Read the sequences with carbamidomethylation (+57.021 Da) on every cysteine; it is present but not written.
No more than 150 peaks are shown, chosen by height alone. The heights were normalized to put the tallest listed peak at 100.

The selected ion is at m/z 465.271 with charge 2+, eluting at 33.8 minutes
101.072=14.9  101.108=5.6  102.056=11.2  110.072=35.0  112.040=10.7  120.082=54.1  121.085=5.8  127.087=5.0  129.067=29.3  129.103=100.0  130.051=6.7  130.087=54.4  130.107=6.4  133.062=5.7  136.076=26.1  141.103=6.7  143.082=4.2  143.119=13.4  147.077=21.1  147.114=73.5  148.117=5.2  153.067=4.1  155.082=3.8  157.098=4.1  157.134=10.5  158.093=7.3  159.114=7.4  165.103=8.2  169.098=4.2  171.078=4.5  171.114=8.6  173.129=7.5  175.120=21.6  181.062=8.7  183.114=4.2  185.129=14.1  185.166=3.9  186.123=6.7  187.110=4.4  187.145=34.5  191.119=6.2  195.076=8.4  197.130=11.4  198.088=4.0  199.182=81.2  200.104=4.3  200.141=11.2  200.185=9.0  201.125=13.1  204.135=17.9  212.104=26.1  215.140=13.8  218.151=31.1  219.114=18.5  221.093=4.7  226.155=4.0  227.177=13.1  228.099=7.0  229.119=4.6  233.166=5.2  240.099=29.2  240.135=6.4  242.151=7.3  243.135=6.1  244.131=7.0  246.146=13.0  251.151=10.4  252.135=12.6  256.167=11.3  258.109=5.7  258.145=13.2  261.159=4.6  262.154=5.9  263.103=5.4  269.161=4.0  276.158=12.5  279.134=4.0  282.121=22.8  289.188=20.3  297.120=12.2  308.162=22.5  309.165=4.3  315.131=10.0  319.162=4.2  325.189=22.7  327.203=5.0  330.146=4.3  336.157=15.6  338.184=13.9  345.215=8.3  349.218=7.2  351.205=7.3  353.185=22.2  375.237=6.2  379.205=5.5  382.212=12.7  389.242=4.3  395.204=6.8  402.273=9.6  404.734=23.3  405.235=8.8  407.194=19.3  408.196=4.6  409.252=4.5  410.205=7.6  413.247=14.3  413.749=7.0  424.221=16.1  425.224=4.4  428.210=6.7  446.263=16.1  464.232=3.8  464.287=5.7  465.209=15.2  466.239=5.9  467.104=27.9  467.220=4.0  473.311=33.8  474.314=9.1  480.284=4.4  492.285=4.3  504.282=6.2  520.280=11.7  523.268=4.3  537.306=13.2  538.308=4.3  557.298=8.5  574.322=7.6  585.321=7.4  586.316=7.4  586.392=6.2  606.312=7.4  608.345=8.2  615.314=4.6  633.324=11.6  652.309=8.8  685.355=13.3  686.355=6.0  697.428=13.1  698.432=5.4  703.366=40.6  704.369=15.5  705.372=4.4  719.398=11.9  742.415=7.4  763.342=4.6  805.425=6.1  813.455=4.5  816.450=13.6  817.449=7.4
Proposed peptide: LIEQGIEK (confidence 0.99)
PTMs: none
Molecular formula: C41H72N10O14
Calculated monoisotopic mass: 928.5229 Da
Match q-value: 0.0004
Protein: ethanolamine kinase (CAALFM_C701320WA, A0A1D8PQT6)
Protein positions: 325-332
Organism: Candida albicans
Precursor neutral mass: 928.527 Da
Stretches of unproven order: none
Interpreted peaks: y1 147.114, y2 276.158, y3 389.242, y4 446.263, y5 574.322, y6 703.366, y7 816.450, b2 227.177, y1-H2O 129.103, y1-NH3 130.087, y2-H2O 258.145, y5-NH3 557.298, y6-H2O 685.355, a2 199.182, int EQG-H2O 297.120, int EQG 315.131, imm Q 101.072, imm K 101.108, imm E 102.056, y1-H2O M+1 130.107, y1 M+1 148.117, a2 M+1 200.185, y6-H2O M+1 686.355, y6 M+1 704.369, y6 M+2 705.372, y7 M+1 817.449

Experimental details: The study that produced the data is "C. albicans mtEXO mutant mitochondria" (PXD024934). Sample: Candida albicans. Recorded for this sample: material: isolated mitochondria; extract: FASP trypsin digest. Enzyme: trypsin. The instrument was LTQ Orbitrap Elite, and the fragmentation method was HCD.